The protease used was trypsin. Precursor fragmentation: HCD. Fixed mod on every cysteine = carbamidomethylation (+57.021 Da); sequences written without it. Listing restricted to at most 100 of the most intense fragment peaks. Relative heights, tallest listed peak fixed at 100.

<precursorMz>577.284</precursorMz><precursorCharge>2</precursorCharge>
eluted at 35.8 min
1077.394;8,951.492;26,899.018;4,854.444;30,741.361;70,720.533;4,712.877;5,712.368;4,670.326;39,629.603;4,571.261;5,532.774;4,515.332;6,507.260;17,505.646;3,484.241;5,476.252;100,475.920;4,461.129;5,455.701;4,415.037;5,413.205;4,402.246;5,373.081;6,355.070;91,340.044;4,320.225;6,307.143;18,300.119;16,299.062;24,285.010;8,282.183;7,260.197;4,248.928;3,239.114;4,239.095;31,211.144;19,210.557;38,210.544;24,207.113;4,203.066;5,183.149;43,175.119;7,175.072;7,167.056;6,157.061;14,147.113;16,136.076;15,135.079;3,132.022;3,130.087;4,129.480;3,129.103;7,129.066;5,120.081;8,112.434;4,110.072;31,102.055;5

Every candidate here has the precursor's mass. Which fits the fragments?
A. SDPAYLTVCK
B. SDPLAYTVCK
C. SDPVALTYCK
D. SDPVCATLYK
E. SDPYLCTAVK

Candidate B. Ion types: b and y; matched: 8 for A, 12 for B, 8 for C, 6 for D and 6 for E.

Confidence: 99%
Fragment ions: 476.252 -> y8++ | 741.361 -> y6 | 183.149 -> int PL-CO | 670.326 -> y5 | 854.444 -> y7 | 951.492 -> y8 | 211.144 -> int PL | 307.143 -> y2 | 507.260 -> y4 | 147.113 -> y1 | 300.119 -> b3 | 136.076 -> immonium Y | 282.183 -> int PLA | 175.072 -> a2 | 129.103 -> y1-H2O | 484.241 -> b5 | 203.066 -> b2 | 413.205 -> b4 | 130.087 -> y1-NH3